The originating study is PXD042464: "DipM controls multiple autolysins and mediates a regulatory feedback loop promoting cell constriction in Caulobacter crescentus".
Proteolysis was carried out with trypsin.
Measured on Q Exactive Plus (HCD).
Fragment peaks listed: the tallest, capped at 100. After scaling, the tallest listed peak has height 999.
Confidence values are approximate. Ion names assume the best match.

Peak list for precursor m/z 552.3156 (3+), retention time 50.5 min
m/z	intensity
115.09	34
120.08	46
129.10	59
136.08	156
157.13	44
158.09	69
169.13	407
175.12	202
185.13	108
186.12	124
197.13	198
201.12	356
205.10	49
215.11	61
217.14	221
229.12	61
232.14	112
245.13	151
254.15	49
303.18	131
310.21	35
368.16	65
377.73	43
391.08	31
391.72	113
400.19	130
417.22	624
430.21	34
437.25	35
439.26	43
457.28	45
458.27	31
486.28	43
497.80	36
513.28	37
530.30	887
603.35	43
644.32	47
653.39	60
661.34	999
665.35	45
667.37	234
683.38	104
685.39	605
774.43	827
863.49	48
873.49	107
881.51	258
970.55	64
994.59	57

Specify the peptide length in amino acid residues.
It has 16 residues.

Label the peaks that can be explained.
175.12 y1, 232.14 y2, 303.18 y3, 417.22 y4, 530.30 y5, 661.34 y6, 774.43 y7, 873.49 y8, 437.25 y8++, 970.55 y9, 229.12 b2, 685.39 b7, 391.72 b8++, 881.51 b9, 994.59 b10, 497.80 b10++, 158.09 y1-NH3, 215.11 y2-NH3, 400.19 y4-NH3, 513.28 y5-NH3, 644.32 y6-NH3, 667.37 b7-H2O, 201.12 a2, 169.13 internal-VP-CO, 186.12 internal-GK, 197.13 internal-VP, 217.14 internal-LM-CO, 245.13 internal-LM, 310.21 internal-PVL, 430.21 internal-MLNA

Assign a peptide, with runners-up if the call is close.
DIGKATVPVLMLNAGR [confident, 99%]